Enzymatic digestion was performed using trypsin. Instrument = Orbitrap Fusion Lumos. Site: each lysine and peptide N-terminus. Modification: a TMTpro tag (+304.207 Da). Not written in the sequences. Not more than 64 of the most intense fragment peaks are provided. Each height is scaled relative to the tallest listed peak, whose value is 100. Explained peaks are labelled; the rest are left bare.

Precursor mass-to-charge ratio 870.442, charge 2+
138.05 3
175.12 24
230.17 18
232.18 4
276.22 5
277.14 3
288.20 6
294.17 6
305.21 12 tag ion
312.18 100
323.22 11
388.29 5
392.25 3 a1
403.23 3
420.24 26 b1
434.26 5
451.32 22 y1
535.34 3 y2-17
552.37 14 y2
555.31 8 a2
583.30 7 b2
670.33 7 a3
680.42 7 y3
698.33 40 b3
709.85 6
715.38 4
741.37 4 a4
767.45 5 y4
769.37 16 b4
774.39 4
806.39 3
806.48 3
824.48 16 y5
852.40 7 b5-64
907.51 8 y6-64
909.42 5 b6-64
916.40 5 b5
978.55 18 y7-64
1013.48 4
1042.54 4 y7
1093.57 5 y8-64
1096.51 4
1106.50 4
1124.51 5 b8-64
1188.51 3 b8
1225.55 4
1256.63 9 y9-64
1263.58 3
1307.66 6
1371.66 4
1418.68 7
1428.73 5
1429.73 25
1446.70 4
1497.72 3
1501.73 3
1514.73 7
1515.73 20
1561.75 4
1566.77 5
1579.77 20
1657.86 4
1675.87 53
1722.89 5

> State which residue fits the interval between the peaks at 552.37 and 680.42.
With a residue mass of 128.06, glutamine (Q) matches the gap of 128.05.

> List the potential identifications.
DYDAM[+15.9949]GSQTK
Certainty: 99%
Close rivals: -

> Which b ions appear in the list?
b1, b2, b3, b4, b5 and b8.

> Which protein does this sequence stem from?
RuvB-like 2 (Ruvbl2, Q9WTM5), residues 214 to 223.

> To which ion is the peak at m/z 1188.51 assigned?
The peak at m/z 1188.51 comes from b8, that is, the first 8 residues (DYDAMGSQ), charge 1+.